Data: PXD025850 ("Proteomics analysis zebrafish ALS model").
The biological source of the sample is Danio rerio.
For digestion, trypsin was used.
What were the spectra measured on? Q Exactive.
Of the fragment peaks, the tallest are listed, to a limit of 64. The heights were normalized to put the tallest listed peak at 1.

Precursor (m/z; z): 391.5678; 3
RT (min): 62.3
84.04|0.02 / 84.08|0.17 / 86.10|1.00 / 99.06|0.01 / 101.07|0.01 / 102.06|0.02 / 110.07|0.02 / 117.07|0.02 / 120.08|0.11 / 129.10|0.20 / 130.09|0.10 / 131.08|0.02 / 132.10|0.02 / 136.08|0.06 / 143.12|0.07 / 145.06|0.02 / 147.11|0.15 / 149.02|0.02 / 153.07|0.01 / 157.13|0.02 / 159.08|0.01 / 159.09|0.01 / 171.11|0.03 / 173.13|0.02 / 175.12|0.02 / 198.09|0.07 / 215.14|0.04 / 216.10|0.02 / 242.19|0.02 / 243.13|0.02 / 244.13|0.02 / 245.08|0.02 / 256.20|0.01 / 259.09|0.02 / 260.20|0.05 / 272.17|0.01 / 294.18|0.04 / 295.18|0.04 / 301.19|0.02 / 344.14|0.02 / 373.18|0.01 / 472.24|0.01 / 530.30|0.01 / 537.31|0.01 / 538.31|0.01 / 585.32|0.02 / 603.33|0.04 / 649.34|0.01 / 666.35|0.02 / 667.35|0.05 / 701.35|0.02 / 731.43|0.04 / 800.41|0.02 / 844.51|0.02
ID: LGSALKDEVLK
Probability: 0.99
Mods: none
Calculated monoisotopic mass: 1171.6812 Da
Intensity explained: 76%
Organism: Danio rerio
Neutral mass: 1171.682 Da
Specificity: one end was not made by the enzyme
Order not fixed by the main ion series: S3-A4, D7-V9
Marked peaks: 84.04 -> imm. E-18; 84.08 -> imm. K-17; 86.10 -> imm. L/I; 102.06 -> imm. E; 117.07 -> int. GS-28; 129.10 -> y1-18; 130.09 -> y1-17; 131.08 -> int. SA-28; 143.12 -> a2; 145.06 -> int. GS; 147.11 -> y1; 159.08 -> int. SA; 171.11 -> b2; 198.09 -> int. GSA-18; 216.10 -> int. GSA; 242.19 -> y2-18; 244.13 -> int. KD; 245.08 -> int. DE; 260.20 -> y2; 344.14 -> int. DEV; 472.24 -> int. KDEV; 530.30 -> y10^2; 585.32 -> y5-18; 603.33 -> y5; 731.43 -> y6; 844.51 -> y7